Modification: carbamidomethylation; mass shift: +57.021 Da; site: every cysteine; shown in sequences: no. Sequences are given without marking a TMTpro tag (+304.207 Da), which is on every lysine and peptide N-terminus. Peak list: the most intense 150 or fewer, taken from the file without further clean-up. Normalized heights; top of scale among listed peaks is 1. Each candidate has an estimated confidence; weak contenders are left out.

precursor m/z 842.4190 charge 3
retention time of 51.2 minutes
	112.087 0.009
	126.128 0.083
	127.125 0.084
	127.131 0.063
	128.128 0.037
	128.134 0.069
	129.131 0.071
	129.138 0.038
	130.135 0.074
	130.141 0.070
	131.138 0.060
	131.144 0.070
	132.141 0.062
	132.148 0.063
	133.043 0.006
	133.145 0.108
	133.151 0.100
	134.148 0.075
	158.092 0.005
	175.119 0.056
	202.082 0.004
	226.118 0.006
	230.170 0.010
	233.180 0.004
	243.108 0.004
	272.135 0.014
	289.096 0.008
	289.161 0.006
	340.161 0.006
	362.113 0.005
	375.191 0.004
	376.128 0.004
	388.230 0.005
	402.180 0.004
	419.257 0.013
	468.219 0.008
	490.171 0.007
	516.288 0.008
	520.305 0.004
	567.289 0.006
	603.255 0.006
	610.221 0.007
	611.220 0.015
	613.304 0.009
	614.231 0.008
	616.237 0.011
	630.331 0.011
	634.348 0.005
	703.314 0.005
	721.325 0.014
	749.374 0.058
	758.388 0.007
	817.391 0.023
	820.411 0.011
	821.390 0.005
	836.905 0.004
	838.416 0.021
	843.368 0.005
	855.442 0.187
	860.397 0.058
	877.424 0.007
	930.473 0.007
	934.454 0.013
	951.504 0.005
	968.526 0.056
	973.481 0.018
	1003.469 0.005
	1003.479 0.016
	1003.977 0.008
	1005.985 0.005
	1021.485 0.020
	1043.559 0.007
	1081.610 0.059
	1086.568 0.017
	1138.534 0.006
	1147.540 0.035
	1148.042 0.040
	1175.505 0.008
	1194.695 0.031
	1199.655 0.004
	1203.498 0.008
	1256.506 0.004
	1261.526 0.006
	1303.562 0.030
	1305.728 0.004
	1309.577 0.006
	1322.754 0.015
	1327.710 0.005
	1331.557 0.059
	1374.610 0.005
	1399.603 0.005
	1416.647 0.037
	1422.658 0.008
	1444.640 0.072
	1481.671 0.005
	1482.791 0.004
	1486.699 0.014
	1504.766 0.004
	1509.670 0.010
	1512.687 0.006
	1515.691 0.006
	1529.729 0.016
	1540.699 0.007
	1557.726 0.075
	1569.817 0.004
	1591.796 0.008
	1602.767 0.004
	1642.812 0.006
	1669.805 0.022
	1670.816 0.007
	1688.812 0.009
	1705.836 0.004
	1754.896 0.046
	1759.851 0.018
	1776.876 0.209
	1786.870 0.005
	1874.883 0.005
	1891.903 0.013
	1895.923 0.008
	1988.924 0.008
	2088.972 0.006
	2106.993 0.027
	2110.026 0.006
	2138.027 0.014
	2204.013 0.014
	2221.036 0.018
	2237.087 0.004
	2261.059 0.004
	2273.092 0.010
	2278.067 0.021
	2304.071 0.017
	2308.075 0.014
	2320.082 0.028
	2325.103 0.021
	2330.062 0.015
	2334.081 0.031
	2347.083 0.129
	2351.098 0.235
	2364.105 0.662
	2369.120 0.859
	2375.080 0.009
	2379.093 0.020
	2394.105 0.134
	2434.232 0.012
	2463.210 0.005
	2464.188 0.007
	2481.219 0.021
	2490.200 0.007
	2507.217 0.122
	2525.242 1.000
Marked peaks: -
Likeliest peptide: unassigned

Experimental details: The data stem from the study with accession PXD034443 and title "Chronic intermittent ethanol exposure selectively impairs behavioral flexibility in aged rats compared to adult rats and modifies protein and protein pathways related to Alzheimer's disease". The sample material stems from Rattus norvegicus. Sample details: material: hippocampus; time: young adult (8 weeks old at start); tmt mix: ethanol gavage and water gavage rats; fraction: 19. The digesting enzyme was trypsin. Data acquired on Q Exactive HF.